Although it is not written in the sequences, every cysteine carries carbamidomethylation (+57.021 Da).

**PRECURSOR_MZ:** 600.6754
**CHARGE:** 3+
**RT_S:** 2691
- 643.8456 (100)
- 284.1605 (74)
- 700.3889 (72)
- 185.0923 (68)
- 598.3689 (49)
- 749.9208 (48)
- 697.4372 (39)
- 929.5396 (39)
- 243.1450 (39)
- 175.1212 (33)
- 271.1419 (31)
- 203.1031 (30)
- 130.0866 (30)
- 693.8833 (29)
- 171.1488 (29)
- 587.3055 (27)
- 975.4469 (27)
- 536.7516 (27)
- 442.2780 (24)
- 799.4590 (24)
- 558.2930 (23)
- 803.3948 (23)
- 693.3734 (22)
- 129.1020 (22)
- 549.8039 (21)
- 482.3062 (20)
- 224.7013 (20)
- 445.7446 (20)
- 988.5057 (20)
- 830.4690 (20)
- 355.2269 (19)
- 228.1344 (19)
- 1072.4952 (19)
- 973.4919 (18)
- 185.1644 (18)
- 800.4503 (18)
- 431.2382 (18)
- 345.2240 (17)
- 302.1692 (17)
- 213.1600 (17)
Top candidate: TTVVLSTPYEARPPRI
Est. probability: 99%
Mods: none
Elemental formula: C81H134N22O24
Bonds covered: 8 of 15
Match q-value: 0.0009
Source protein: Lrp/AsnC family transcriptional regulator (OGH68_05835, A0ABY6I221)
Position in protein: 131-146
Organism: Streptomyces peucetius
Neutral mass: 1799.004 Da
Order not shown by the fragments: S6-T7, Y9-E10, A11-R12, P13-I16
Peak annotations: 482.31: y4 | 355.23: y6^2 | 549.80: y9^2 | 643.85: y11^2 | 700.39: y12^2 | 749.92: y13^2 | 203.10: b2 | 302.17: b3 | 799.46: b8 | 185.09: b2-18 | 284.16: b3-18 | 185.16: VL-28 internal | 213.16: VL internal

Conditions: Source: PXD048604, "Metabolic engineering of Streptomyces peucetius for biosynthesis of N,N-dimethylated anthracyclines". This sample is of Streptomyces peucetius subsp. caesius origin. The industrial Streptomyces peucetius strain G001 was engineered with aclarubicin and rhodomycin pathway genes and a dnrS deletion to produce N,N-dimethylated anthracyclines. Label-free quantitative proteomics of the engineered strain MAG304, grown in E1 medium and harvested after 2, 3 or 4 days, was used to check whether the P450 DoxA is abundant enough. Digestion protease: trypsin. Instrument = Q Exactive HF; fragmentation = HCD.